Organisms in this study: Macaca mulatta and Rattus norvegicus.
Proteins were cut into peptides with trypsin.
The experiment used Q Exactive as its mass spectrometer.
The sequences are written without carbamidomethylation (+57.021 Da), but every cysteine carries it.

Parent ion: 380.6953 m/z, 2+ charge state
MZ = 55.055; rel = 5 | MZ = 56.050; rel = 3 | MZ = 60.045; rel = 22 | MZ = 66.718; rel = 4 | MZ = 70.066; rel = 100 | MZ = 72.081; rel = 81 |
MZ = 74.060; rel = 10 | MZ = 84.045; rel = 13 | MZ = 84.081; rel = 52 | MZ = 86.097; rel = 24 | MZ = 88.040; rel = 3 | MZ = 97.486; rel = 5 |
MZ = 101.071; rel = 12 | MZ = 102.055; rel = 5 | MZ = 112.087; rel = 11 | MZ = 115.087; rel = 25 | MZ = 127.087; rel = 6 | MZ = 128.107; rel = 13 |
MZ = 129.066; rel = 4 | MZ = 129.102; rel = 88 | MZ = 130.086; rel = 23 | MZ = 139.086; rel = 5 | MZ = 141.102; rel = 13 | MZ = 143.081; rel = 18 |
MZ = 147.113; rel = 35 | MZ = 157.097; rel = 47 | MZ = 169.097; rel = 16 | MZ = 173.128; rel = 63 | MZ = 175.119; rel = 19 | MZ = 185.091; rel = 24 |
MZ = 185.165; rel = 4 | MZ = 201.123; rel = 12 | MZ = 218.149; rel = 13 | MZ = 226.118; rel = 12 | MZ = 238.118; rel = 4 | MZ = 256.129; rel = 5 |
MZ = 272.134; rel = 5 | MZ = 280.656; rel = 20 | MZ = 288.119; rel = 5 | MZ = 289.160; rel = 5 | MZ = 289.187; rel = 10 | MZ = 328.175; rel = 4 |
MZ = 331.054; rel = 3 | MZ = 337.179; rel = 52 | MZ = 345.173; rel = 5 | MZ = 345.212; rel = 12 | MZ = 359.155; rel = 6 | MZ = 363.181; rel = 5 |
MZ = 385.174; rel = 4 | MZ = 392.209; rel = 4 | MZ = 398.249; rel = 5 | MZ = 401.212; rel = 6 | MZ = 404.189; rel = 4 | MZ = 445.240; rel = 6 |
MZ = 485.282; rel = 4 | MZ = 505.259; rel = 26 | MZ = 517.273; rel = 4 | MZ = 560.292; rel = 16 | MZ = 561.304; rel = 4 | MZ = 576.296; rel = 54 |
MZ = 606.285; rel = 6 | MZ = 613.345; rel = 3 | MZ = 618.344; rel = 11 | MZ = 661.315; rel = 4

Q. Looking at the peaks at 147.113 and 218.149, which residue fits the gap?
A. A residue mass of 71.037, that of alanine (A), matches the observed gap of 71.036.

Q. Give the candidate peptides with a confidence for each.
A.
1. SPASEAAK 0.99

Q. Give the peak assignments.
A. 60.045 is a1, 70.066 is immonium P, 84.045 is immonium E-H2O, 84.081 is immonium K-NH3, 102.055 is immonium E, 129.102 is y1-H2O, 130.086 is y1-NH3, 147.113 is y1, 157.097 is a2, 185.091 is b2, 201.123 is y2-NH3, 218.149 is y2, 238.118 is b3-H2O, 256.129 is b3, 288.119 is int. ASE, 289.187 is y3, 328.175 is y7-H2O++, 337.179 is y7++, 359.155 is int. ASEA, 385.174 is int. PASE, 505.259 is y5, 576.296 is y6

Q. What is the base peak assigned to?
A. m/z: 70.066 | Ion: immonium P | Description: the immonium ion of proline

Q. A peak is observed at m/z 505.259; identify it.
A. The peak at m/z 505.259 is y5: the last 5 residues (SEAAK), charge 1+.

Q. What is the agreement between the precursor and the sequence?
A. That is an error of -0.3 ppm, since the calculated m/z is 380.6954.